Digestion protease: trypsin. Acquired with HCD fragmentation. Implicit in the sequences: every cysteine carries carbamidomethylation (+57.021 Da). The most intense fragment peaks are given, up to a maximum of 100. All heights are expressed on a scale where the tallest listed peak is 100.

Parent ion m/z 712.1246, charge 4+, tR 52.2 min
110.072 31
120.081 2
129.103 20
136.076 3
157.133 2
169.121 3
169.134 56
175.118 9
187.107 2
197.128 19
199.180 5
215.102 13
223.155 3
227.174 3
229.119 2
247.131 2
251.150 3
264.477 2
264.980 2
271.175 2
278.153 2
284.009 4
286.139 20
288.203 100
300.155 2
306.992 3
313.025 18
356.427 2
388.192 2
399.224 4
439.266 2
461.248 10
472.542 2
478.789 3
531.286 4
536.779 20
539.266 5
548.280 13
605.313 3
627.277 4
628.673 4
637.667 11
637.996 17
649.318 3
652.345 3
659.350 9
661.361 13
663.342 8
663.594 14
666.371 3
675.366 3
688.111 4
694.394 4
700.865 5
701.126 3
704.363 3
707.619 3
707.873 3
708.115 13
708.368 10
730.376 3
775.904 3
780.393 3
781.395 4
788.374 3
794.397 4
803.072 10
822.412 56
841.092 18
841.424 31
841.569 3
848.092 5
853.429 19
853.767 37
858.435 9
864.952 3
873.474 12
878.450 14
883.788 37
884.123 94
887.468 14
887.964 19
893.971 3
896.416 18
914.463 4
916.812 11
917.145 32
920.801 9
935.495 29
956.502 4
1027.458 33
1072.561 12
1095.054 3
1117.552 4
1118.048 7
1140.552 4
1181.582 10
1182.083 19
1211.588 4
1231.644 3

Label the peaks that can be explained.
175.118 [y1 +R]; 288.203 [y2 +L]; 531.286 [y4 +QD]; 659.350 [y5 +Q]; 822.412 [y6 +Y]; 935.495 [y7 +I]; 1072.561 [y8 +H]; 536.779 [y8++]; 605.313 [y9++ +H]; 803.072 [y18+++]; 841.092 [y19+++ +N]; 883.788 [y20+++ +K]; 916.812 [y21+++ +V]; 197.128 [b2 +PV]; 439.266 [b4 +KN]; 478.789 [b8++]; 887.468 [b14++]; 637.667 [b15+++ +H]; 675.366 [b16+++ +I]; 853.429 [b20+++]; 271.175 [y2-NH3]; 169.134 [a2]; 707.619 [p-H2O++++]; 707.873 [p-NH3++++]; 223.155 [internal HI-CO]; 229.119 [internal DL]; 251.150 [internal HI]; 110.072 [imm H]; 120.081 [imm F]; 136.076 [imm Y]; 637.996 [b15+++ isotope]; 841.424 [y19+++ isotope]; 853.767 [b20+++ isotope]; 884.123 [y20+++ isotope]; 887.964 [b14++ isotope]; 917.145 [y21+++ isotope]

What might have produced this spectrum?
PVKNTFLRMWIYSHHIYQQDLR
Confidence: 99%

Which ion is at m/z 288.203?
The peak at m/z 288.203 is the ion y2, which here means the last 2 residues (LR), charge 1+.

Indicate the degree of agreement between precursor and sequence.
By calculation the m/z is 712.1234, which means an error of +1.6 ppm.

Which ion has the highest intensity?
The peak at m/z 288.203 is y2: the last 2 residues (LR), charge 1+.

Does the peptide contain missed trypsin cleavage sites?
2 altogether: after K3 and R8.